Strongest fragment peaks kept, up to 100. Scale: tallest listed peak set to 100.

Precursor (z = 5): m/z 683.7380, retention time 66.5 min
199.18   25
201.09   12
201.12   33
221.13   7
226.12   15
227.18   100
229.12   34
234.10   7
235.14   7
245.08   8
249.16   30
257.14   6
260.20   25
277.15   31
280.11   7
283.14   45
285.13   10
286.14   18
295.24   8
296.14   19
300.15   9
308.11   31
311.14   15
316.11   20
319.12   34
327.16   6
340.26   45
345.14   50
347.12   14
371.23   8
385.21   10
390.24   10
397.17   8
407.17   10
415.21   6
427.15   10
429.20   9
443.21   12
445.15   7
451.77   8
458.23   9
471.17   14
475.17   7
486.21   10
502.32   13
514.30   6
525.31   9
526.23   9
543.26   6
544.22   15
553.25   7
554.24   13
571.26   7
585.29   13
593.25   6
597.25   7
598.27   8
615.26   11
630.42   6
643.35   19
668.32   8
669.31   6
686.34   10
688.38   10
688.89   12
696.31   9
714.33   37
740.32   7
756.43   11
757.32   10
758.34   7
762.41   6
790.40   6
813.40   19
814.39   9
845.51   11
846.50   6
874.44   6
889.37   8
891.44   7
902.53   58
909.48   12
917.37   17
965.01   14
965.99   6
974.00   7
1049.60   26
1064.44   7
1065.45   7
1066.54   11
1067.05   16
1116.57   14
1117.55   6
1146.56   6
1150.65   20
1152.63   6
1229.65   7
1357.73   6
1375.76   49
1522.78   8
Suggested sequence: VEAEDLGVYYC[Carbamidomethyl]FQGSHFPYTFGGGTKLEIK via the M+2 peak
Chance of being right: 90%
Chemical formula: C158H226N36O47S; Monoisotopic mass: 3411.6122 Da; Explained intensity: 29%; Bonds covered: 13 of 29; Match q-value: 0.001; Neutral mass: 3413.654 Da (M+2 peak)
Fragment annotation:
201.12,a2
229.12,b2
260.20,y2
286.14,int DLG
300.15,b3
316.11,int AED
371.23,y3-H2O
385.21,int DLGV
429.20,b4
445.15,int EAED
451.77,y9(2+)
471.17,int YC[Carbamidomethyl]F
502.32,y4
525.31,y10(2+)
544.22,b5
630.42,y5
686.34,a7
696.31,b7-H2O
714.33,b7
813.40,b8
845.51,y8
902.53,y9
1049.60,y10
1150.65,y11

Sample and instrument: Digested with trypsin. Acquired on Q Exactive with HCD.